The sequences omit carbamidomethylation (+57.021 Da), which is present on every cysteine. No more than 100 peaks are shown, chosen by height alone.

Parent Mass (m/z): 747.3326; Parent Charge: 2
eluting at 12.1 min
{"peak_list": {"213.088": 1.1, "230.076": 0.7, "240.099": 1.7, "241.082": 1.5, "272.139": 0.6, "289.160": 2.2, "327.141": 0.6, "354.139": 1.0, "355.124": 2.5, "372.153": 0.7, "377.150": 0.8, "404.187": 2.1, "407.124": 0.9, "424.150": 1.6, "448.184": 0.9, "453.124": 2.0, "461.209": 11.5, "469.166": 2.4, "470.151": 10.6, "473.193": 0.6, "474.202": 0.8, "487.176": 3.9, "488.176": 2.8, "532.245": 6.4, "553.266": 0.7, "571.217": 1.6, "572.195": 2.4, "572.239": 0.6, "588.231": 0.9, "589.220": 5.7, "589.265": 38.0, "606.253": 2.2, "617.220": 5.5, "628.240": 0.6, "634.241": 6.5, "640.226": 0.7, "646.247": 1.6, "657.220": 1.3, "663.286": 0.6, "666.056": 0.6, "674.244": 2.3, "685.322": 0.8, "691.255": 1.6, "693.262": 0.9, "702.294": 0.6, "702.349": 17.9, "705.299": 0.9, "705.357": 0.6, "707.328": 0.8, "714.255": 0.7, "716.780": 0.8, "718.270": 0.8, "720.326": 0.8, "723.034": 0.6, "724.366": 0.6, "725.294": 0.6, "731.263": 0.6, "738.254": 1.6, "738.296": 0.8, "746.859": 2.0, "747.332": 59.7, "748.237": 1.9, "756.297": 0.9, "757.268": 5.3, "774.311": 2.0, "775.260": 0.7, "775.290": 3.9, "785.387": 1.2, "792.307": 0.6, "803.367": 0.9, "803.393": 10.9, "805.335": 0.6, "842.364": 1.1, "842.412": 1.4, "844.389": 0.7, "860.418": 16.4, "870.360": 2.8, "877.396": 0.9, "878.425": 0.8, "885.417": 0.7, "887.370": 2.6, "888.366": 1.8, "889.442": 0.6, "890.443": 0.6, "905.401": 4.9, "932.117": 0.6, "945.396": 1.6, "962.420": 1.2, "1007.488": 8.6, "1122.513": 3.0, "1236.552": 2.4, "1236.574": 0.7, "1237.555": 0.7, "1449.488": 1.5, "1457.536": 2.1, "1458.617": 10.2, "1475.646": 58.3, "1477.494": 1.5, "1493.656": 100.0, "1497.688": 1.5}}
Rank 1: QENDFGTIGAGDNR - 0.99
Error: -2.4 ppm
Intensity explained: 70%
Cleavages seen: 11 of 13
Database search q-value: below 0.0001
Protein: Enterotoxin (Amuc_0216, B2UMB0)
Protein positions: 626-639
Organism: Akkermansia muciniphila
Interpreted peaks:
1493.66: parent
747.33: parent^2+
589.27: y6
702.35: y7
860.42: y9
461.21: y4
803.39: y8
470.15: b4-NH3
1007.49: y10
634.24: b5
532.25: y5
617.22: b5-NH3
905.40: b8
775.29: b7-NH3
487.18: b4
1122.51: y11
355.12: b3-NH3
1236.55: y12
469.17: b4-H2O
674.24: b6-NH3
289.16: y2
606.25: a5
404.19: y3
240.10: b2-H2O
945.40: b9-NH3
241.08: b2-NH3
842.41: y9-H2O
962.42: b9
785.39: y8-H2O
354.14: b3-H2O
877.40: a8
685.32: y7-NH3
1237.56: y12 13C
372.15: b3
230.08: internal ND
792.31: b7
572.24: y6-NH3

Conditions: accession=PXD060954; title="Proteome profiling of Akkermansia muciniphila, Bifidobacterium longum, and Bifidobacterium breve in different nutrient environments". In terms of species, the sample is from Akkermansia muciniphila ATCC BAA-835. The sample: strain: ATCC BAA-835; treatment: monoculture; medium: BHI base medium; material: cell pellet; time: 24 h. Protease used: trypsin. Instrument | timsTOF Pro.